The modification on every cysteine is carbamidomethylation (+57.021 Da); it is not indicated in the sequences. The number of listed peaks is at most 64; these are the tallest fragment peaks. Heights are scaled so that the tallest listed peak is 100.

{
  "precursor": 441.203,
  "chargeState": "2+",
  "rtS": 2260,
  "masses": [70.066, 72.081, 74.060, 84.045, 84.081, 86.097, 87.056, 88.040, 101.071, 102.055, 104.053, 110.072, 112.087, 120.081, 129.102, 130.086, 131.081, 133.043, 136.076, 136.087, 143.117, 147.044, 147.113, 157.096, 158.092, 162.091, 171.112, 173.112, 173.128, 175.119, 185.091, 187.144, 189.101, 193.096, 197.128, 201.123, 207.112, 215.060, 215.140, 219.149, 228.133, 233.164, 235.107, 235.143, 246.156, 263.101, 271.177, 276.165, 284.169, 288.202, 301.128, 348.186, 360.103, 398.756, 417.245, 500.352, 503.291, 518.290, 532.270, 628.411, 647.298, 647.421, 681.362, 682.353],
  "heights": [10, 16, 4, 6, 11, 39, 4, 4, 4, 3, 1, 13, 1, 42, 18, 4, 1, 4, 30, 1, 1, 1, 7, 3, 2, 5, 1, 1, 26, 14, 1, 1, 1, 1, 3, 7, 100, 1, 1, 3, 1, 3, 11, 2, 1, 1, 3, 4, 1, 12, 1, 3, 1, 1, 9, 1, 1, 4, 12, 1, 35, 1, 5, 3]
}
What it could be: {"SFDDELR": "99%"}
PTMs: none
Molecular formula: C37H56N10O15
Share of listed intensity explained: 57%
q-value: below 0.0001
Measured neutral mass: 880.391 Da
Residues the ladder does not order: S1-F2
Explained peaks: a2 = 207.112; imm. F = 120.081; imm. L/I = 86.097; y5 = 647.298; y1 = 175.119; y2 = 288.202; y4 = 532.270; b2 = 235.107; y3 = 417.245; imm. E-18 = 84.045; imm. D = 88.040; y2-17 = 271.177; imm. E = 102.055; y1-17 = 158.092; imm. R-17 = 112.087; internal FD = 263.101; internal DDE = 360.103

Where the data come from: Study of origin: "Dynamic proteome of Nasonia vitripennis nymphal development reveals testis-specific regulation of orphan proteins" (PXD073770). The analysed material came from Nasonia vitripennis. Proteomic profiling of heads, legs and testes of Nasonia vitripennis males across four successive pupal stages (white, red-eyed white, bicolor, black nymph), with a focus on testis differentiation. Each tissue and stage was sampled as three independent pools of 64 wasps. Digestion enzyme: trypsin. What were the spectra measured on? Q Exactive HF.